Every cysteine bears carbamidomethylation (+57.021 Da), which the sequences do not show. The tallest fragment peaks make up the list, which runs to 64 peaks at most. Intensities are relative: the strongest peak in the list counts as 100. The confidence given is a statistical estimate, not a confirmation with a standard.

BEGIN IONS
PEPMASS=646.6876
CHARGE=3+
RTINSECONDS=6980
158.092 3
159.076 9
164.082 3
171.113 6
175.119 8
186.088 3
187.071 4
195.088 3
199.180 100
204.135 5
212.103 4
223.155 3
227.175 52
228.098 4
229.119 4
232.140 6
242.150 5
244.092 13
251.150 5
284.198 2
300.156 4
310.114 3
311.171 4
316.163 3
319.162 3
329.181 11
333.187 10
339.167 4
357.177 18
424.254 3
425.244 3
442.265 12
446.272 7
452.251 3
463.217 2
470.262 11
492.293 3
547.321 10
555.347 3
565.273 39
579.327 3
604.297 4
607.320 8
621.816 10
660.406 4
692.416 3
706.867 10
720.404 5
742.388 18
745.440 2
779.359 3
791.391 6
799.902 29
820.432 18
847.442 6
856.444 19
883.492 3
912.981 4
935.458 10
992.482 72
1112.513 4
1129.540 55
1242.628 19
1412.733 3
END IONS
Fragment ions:
  158.092 y1-NH3
  159.076 internal-TG
  171.113 internal-GL
  175.119 y1
  187.071 internal-N[Deamidated]A
  195.088 internal-HG
  199.180 a2
  223.155 internal-LH-CO
  227.175 b2
  229.119 internal-LN[Deamidated]
  232.140 y2
  242.150 internal-AGL
  244.092 internal-N[Deamidated]AG
  251.150 internal-LH
  284.198 internal-GLL
  300.156 internal-LN[Deamidated]A
  310.114 internal-HGD
  316.163 y3-NH3
  333.187 y3
  357.177 internal-LN[Deamidated]AG
  446.272 y4
  547.321 y5
  565.273 y10²⁺
  621.816 y11²⁺
  660.406 y6
  706.867 y13²⁺
  742.388 y14²⁺
  791.391 y15-NH3²⁺
  799.902 y15²⁺
  820.432 y7
  847.442 y16-H2O²⁺
  856.444 y16²⁺
  912.981 y17²⁺
  935.458 y8
  992.482 y9
  1112.513 y10-NH3
  1129.540 y10
  1242.628 y11
  1412.733 y13
Shortlist:
- ILLN[Deamidated]AGLLHGDCLTITGR [99%]
Modifications: deamidation on N4 | Mass error: +0.3 ppm | Backbone bonds with an ion: 16 of 17 | Protein match: Dihydroxy-acid dehydratase (ilvD, Q1LJJ9) | Species: Cupriavidus metallidurans | Residues the ladder does not order: G6-L7

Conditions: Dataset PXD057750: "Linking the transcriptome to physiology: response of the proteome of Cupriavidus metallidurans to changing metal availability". The analysed material came from Cupriavidus metallidurans CH34. Recorded for this sample: medium: Tris-buffered mineral salt medium with sodium gluconate. The protease used was trypsin. Fragmentation: HCD; instrument: Orbitrap Exploris 480.